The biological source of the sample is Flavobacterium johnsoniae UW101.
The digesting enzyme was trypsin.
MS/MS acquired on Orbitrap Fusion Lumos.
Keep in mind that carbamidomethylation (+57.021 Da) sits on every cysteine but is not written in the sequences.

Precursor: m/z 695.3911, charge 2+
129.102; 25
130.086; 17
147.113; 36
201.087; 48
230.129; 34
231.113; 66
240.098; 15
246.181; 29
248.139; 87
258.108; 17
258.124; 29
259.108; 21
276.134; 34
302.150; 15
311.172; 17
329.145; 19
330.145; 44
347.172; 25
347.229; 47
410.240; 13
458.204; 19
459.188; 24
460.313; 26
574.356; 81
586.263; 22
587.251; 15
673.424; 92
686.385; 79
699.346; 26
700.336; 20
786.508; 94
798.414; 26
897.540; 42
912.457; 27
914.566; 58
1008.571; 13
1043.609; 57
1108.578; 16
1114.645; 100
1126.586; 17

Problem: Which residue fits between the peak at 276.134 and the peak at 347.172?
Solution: For a gap of 71.038, the match is alanine (A), with residue mass 71.037.

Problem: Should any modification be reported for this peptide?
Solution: No, there is none to report.

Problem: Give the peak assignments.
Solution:
y1 +K 147.113
y2 +V 246.181
y3 +T 347.229
y4 +L 460.313
y5 +N 574.356
y6 +V 673.424
y7 +L 786.508
y8 +Q 914.566
y9 +E 1043.609
y10 +A 1114.645
b2 +QF 276.134
b3 +A 347.172
y1-H2O 129.102
y1-NH3 130.086
y8-NH3 897.540
b2-H2O 258.124
b2-NH3 259.108
b3-NH3 330.145
b4-H2O 458.204
b4-NH3 459.188
b5-H2O 586.263
b5-NH3 587.251
b6-H2O 699.346
b6-NH3 700.336
b7-H2O 798.414
b8-H2O 912.457
b10-H2O 1126.586
a2 248.139
precursor-H2O++ 686.385
int AE 201.087
int EQ-H2O 240.098
int EQ 258.108
int AEQ 329.145

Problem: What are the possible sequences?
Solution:
- QFAEQLVNLTVK | confident, 99%

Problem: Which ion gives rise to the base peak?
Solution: The peak at m/z 1114.645 is assigned to y10, which represents the last 10 residues (AEQLVNLTVK), charge 1+.

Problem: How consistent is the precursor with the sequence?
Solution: Since the calculated m/z is 695.3905, the error works out to +0.9 ppm.

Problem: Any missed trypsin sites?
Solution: Missed cleavages: none.

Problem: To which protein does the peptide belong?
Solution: Large ribosomal subunit protein bL12 (rplL, A5FIJ2), residues 6 to 17.